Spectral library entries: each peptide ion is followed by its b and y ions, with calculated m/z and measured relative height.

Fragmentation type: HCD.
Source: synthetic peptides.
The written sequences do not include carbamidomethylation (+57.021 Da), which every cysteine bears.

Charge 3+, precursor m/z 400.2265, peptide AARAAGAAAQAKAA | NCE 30
BEGIN PEAKS
> 143.081:100% <b2>
> 528.799:76% <y12^2>
> 569.315:38% <b7>
> 519.794:36% <b12^2>
> 289.187:34% <y3>
> 564.318:30% <y13^2>
> 360.224:24% <y4>
> 498.278:24% <b6>
> 640.353:21% <b8>
> 839.448:21% <b10>
> 161.092:14% <y2>
> 488.283:9% <y5>
> 285.161:8% <b7^2>
> 299.183:6% <b3>
> 320.680:5% <b8^2>
> 370.220:5% <b4>
> 711.390:5% <b9>
> 559.320:4% <y6>
> 441.257:3% <b5>
> 555.312:3% <b13^2>
> 244.645:2% <y5^2>
> 249.643:2% <b6^2>
> 280.164:2% <y6^2>
> 420.228:2% <b10^2>
> 758.416:2% <y9>
> 356.198:1% <b9^2>
END PEAKS

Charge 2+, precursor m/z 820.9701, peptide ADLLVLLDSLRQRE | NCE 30
BEGIN PEAKS
> 727.938:100% <y12^2>
> 788.437:30% <y6>
> 300.155:25% <b3>
> 413.239:25% <b4>
> 512.308:21% <b5>
> 747.444:13% <b13^2>
> 625.392:11% <b6>
> 785.452:7% <y13^2>
> 432.220:6% <y3>
> 614.854:6% <y10^2>
> 738.476:5% <b7>
> 853.503:5% <b8>
> 1129.632:5% <y9>
> 565.320:4% <y9^2>
> 903.464:4% <y7>
> 1209.720:4% <b11>
> 1228.701:4% <y10>
> 671.396:3% <y11^2>
> 304.162:2% <y2>
> 452.236:2% <y7^2>
END PEAKS

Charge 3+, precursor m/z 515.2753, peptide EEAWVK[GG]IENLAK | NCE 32
BEGIN PEAKS
> 687.404:100% <y6>
> 574.320:88% <y5>
> 465.274:69% <y7^2>
> 514.809:45% <y8^2>
> 445.277:31% <y4>
> 218.150:28% <y2>
> 147.113:24% <y1>
> 929.541:23% <y7>
> 330.130:14% <b3>
> 259.092:12% <b2>
> 331.234:12% <y3>
> 1028.610:10% <y8>
> 607.848:8% <y9^2>
> 516.209:7% <b4>
> 615.277:6% <b5>
> 643.367:3% <y10^2>
> 344.205:2% <y6^2>
> 857.415:1% <b6>
END PEAKS

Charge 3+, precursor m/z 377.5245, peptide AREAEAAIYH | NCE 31
BEGIN PEAKS
> 156.077:100% <y1>
> 319.140:52% <y2>
> 557.268:50% <b5>
> 428.225:39% <b4>
> 628.305:23% <b6>
> 357.188:22% <b3>
> 432.224:18% <y3>
> 503.261:16% <y4>
> 574.298:8% <y5>
> 228.146:7% <b2>
> 530.265:5% <y9^2>
> 699.342:4% <b7>
> 179.098:2% <b3^2>
> 216.616:2% <y3^2>
> 252.134:2% <y4^2>
> 279.138:2% <b5^2>
END PEAKS

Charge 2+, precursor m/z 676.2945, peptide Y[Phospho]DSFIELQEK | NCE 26
BEGIN PEAKS
> 646.341:100% <y5>
> 759.425:81% <y6>
> 993.525:52% <y8>
> 906.493:42% <y7>
> 359.064:36% <b2>
> 517.298:33% <y4>
> 446.096:24% <b3>
> 404.214:15% <y3>
> 593.164:13% <b4>
> 276.155:11% <y2>
> 147.113:10% <y1>
> 706.248:9% <b5>
> 835.291:8% <b6>
> 497.266:3% <y8^2>
> 1108.552:3% <y9>
END PEAKS

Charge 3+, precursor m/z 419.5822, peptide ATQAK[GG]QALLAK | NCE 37
BEGIN PEAKS
> 218.150:100% <y2>
> 147.113:72% <y1>
> 331.234:57% <y3>
> 515.355:43% <y5>
> 444.318:33% <y4>
> 173.092:27% <b2>
> 643.414:23% <y6>
> 301.151:13% <b3>
> 372.188:7% <b4>
> 956.589:4% <y8>
> 520.298:2% <b9^2>
> 614.326:2% <b5>
> 885.552:2% <y7>
END PEAKS

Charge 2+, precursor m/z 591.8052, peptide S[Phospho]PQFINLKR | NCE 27
BEGIN PEAKS
> 790.493:100% <y6>
> 508.306:75% <y8^2>
> 643.425:26% <y5>
> 530.341:15% <y4>
> 459.780:14% <y7^2>
> 175.119:12% <y1>
> 393.117:9% <b3>
> 918.552:9% <y7>
> 303.214:5% <y2>
> 395.750:4% <y6^2>
> 416.298:3% <y3>
> 540.185:3% <b4>
END PEAKS

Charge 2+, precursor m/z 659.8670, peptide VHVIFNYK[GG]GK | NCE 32
BEGIN PEAKS
> 237.135:100% <b2>
> 1082.599:60% <y8>
> 983.531:53% <y7>
> 336.203:52% <b3>
> 870.447:34% <y6>
> 204.134:26% <y2>
> 610.333:24% <y9^2>
> 446.272:21% <y3>
> 1115.600:13% <b8>
> 609.336:12% <y4>
> 147.113:11% <y1>
> 723.378:11% <y5>
> 449.287:6% <b4>
> 1172.621:6% <b9>
> 873.462:5% <b7>
> 558.303:4% <b8^2>
END PEAKS

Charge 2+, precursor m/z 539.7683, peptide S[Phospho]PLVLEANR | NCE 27
BEGIN PEAKS
> 701.394:100% <y6>
> 602.326:78% <y5>
> 378.142:28% <b3>
> 489.242:20% <y4>
> 814.478:9% <y7>
> 360.199:8% <y3>
> 477.211:8% <b4>
> 456.269:7% <y8^2>
> 175.119:3% <y1>
> 265.058:2% <b2>
> 289.162:2% <y2>
END PEAKS